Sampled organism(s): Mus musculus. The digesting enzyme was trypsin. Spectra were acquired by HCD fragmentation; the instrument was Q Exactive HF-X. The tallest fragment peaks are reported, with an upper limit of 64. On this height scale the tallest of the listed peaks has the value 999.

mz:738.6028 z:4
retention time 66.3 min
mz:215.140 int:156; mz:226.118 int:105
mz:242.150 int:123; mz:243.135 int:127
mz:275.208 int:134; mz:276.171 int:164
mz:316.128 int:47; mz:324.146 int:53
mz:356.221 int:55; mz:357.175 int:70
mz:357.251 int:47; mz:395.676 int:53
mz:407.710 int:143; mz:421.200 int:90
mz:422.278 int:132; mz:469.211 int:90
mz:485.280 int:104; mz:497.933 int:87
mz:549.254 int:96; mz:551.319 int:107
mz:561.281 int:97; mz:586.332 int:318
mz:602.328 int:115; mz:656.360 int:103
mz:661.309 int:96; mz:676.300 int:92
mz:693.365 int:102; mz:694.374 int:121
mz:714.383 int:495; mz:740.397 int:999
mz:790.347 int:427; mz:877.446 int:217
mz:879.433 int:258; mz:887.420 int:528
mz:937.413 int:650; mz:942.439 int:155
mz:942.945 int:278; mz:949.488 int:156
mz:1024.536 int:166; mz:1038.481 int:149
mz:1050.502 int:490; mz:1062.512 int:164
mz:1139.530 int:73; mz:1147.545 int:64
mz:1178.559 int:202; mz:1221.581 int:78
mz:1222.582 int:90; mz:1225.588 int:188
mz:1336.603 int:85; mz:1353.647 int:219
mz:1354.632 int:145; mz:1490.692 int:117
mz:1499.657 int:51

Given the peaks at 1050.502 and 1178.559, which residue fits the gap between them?
The step is 128.057; glutamine (Q) has residue mass 128.059 and matches it.

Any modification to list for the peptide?
No, none.

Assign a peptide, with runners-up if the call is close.
NDQRFEFLQPWHQYNAYYEFKK
Assignment confidence: near certain
Alternative assignments: none close

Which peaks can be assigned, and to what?
mz,ion
226.118,QP internal
242.150,LQ internal
275.208,y2
276.171,FK internal
324.146,WH internal
395.676,b6 2+
421.200,PWH internal
422.278,y3
469.211,b7 2+
549.254,QPWH internal
551.319,y4
561.281,QRFE internal
661.309,b5
714.383,y5
790.347,b6
877.446,y6
887.420,y13 2+
937.413,b7
942.439,y14-H2O 2+
942.945,y14-NH3 2+
1050.502,b8
1178.559,b9
1225.588,y9
1353.647,y10
1490.692,y11

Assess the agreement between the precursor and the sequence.
Referenced to the computed m/z of 738.6030, the error is -0.2 ppm.

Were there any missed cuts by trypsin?
After R4 and K21; 2 in total.